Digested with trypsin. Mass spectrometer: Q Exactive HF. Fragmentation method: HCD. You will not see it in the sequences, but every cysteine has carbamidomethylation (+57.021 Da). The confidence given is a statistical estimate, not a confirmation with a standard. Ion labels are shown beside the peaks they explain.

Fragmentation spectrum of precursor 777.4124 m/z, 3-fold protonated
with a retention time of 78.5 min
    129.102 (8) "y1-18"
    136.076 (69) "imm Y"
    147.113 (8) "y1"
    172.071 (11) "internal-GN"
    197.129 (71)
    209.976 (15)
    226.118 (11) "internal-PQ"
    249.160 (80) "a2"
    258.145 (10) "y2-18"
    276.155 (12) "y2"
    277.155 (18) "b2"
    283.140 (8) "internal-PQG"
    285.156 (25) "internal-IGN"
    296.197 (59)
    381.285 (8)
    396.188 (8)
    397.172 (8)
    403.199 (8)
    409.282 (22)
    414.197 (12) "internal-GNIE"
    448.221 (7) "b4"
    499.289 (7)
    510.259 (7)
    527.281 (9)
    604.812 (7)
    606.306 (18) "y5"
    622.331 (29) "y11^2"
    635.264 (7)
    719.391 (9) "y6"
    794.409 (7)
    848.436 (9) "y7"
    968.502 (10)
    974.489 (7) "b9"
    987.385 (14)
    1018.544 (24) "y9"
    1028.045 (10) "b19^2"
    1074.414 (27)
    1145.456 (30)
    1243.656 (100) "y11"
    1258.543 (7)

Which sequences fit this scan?
YIGNIEINGIPQGLEISKDEK
Confidence: secure, 99%
Competing matches: -

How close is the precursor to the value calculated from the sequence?
Calculated m/z: 777.4128; error: -0.5 ppm.